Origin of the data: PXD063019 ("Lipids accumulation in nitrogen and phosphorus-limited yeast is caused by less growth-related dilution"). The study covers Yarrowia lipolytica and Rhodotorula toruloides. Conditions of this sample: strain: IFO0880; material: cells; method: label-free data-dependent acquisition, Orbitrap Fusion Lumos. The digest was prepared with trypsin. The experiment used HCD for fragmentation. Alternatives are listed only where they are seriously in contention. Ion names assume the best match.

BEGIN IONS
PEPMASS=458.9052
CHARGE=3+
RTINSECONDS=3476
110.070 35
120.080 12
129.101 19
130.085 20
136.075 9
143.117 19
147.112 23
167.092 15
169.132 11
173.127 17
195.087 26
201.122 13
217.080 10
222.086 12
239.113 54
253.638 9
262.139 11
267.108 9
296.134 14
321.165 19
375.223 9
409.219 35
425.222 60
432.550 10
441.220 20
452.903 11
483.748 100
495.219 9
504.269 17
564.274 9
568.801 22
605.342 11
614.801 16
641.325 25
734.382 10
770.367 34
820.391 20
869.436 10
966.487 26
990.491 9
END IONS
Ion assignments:
m/z 483.748: y8++
m/z 425.222: y11+++
m/z 239.113: b2
m/z 110.070: imm. H
m/z 409.219: b4
m/z 770.367: y6
m/z 966.487: y8
m/z 195.087: int. HG
m/z 641.325: y5
m/z 147.112: y1
m/z 568.801: y10++
m/z 130.085: y1-NH3
m/z 129.101: y1-H2O
m/z 321.165: y5++
m/z 504.269: y4
m/z 614.801: b11++
m/z 167.092: int. HG-CO
m/z 296.134: b3
m/z 605.342: b6
m/z 452.903: precursor-H2O+++
m/z 262.139: y2
m/z 734.382: b7
m/z 869.436: y7
m/z 375.223: y3
m/z 267.108: int. EH
m/z 253.638: b5++
m/z 495.219: int. VEHE
Top hit: THGLPVEHEIDK
Confidence in the match: near certain
Modified residues: none | Elemental formula: C60H95N17O20 | Monoisotopic mass: 1373.6939 Da | Precursor mass error: -0.1 ppm | Matched intensity: 79% | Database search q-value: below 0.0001 | Measured neutral mass: 1373.694 Da | Stretches of unproven order: none